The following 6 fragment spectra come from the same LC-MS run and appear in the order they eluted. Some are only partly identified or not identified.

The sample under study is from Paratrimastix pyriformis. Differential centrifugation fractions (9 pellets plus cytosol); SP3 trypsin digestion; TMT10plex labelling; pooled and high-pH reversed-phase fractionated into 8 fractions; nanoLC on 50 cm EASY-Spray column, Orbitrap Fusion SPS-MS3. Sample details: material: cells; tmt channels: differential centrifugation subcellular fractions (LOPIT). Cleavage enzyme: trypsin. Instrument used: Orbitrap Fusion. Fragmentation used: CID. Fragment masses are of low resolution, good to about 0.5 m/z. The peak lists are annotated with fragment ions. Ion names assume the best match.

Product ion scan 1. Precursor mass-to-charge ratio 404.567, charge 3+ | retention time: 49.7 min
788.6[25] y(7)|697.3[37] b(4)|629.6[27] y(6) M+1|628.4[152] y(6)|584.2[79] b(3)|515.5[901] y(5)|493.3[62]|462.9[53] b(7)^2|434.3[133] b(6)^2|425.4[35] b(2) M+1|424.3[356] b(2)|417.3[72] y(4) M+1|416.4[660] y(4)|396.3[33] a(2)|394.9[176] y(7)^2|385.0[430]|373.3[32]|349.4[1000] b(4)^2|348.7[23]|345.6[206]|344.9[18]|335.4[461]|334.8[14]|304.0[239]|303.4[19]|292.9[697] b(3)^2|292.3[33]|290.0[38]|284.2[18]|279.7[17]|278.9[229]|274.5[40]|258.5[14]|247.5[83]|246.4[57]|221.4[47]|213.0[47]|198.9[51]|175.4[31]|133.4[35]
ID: [TMT6plex]-GHC[Carbamidomethyl]LVAGIR
P(correct): 0.99
Alternative assignments: none close
Intensity explained: 66%
Termini: one end was not made by the enzyme

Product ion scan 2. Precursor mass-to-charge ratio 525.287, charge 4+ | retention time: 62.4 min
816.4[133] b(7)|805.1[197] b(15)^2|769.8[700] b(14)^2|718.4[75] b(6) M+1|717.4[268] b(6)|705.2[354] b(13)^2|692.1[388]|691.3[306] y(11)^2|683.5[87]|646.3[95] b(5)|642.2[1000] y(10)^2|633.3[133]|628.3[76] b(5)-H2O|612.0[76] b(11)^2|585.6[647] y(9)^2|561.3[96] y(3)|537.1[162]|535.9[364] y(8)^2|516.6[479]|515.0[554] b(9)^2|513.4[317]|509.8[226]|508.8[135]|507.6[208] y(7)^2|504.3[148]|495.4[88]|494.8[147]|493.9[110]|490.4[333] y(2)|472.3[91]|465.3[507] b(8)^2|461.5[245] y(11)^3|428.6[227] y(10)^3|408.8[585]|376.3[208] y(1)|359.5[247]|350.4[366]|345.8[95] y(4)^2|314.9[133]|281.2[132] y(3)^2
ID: [TMT6plex]-ASGNSAVIVGHN[Deamidated]AEANK[TMT6plex]
P(correct): 0.95
Alternative assignments: none close
Intensity explained: 64%

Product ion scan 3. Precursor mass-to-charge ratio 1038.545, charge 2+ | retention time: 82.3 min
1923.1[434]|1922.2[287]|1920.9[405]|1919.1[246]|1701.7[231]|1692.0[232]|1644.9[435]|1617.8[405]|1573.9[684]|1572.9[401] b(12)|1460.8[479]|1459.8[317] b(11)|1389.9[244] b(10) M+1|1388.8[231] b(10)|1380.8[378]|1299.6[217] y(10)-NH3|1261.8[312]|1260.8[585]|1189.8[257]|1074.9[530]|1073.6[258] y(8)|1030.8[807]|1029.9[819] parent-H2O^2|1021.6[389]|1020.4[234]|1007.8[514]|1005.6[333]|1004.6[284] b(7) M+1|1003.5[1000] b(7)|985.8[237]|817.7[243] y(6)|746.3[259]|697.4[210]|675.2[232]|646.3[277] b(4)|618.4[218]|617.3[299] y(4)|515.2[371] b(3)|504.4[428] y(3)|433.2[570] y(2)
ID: [TMT6plex]-GVEMNQDQQQ[Deamidated]AIAGK[TMT6plex]
P(correct): 0.45
Alternative assignments: [TMT6plex]-GVEMNQDQQ[Deamidated]QAIAGK[TMT6plex] 0.30; [TMT6plex]-GVEMNQDQ[Deamidated]QQAIAGK[TMT6plex] 0.20
Same sequence; the site is what is uncertain.

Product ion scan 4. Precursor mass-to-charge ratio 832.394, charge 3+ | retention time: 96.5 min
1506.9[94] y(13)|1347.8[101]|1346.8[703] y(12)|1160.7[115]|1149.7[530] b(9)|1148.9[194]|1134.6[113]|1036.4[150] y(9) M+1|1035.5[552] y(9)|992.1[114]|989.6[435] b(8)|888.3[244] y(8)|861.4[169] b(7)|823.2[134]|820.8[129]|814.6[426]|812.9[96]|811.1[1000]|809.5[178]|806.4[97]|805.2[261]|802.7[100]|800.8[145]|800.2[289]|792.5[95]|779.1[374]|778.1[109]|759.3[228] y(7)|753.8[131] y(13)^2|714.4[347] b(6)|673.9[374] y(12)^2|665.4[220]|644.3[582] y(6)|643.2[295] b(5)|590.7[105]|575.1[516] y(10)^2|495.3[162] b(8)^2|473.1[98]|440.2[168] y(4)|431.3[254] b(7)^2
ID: [TMT6plex]-VGAGEAM[Oxidation]QC[Carbamidomethyl]PTLFEN[Deamidated]GFGAHR
P(correct): 0.98
Alternative assignments: none close
Intensity explained: 57%

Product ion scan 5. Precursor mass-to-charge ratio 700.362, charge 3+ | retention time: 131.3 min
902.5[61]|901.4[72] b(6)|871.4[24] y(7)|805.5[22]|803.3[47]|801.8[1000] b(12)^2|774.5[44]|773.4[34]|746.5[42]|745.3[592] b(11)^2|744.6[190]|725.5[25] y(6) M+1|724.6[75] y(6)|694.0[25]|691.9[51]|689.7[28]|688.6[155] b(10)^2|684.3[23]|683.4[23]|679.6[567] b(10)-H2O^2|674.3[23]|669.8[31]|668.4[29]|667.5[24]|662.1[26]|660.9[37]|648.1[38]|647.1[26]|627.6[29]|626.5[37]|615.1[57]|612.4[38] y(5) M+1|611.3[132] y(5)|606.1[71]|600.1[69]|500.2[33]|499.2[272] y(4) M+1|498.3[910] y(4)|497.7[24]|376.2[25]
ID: [TMT6plex]-IC[Carbamidomethyl]PDADPETFLIPPER
P(correct): 0.90
Alternative assignments: none close
Intensity explained: 77%
Termini: one end was not made by the enzyme

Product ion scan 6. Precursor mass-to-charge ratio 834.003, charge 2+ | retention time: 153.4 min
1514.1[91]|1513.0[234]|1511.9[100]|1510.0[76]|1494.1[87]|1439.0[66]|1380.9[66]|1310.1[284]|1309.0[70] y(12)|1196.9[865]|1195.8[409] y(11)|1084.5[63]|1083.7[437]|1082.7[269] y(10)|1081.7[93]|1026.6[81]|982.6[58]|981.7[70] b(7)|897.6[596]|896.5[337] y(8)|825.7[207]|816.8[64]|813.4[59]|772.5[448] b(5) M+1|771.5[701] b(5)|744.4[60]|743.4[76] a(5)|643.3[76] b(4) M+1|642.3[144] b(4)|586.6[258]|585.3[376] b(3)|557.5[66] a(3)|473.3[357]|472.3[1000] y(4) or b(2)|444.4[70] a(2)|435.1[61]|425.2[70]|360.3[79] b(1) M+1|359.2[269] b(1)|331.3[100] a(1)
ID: [TMT6plex]-ELLGQ[Deamidated]PLVDALIR
P(correct): 0.95
Alternative assignments: none close
Intensity explained: 51%